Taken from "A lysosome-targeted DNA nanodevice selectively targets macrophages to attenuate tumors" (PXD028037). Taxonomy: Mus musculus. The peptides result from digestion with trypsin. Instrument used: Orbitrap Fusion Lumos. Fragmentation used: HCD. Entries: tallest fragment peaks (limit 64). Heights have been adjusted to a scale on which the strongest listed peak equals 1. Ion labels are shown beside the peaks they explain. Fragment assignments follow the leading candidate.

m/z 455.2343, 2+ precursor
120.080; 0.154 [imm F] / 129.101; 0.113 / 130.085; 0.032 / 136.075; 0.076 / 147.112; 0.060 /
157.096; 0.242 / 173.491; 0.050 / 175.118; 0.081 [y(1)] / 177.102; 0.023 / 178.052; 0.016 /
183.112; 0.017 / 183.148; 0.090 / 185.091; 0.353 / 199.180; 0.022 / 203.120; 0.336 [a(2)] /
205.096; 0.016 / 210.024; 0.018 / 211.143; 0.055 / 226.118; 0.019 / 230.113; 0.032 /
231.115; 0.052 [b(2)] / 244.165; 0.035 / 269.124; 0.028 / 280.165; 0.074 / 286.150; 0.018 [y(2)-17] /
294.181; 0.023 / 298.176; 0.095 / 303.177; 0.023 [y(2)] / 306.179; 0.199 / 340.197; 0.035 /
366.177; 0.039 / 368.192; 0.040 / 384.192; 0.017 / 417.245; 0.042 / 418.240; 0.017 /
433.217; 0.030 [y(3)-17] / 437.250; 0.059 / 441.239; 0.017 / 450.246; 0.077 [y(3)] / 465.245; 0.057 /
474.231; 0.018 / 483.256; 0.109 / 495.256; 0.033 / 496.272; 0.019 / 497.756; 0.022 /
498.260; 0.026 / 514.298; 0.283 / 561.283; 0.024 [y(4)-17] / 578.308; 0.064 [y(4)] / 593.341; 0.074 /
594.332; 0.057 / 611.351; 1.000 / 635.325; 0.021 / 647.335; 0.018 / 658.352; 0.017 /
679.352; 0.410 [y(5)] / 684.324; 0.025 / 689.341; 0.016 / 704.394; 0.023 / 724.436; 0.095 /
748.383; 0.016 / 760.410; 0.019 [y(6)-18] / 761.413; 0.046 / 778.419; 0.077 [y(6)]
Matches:
* MVTQFQR [near certain, 99%]
Molecular formula: C39H64N12O11S; Monoisotopic mass: 908.4538 Da; Precursor mass error: +0.2 ppm; Explained intensity: 26%; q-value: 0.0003; From protein: Apoptotic protease-activating factor 1 (Apaf1, O88879); Observed mass: 908.454 Da; Order not fixed by the main ion series: none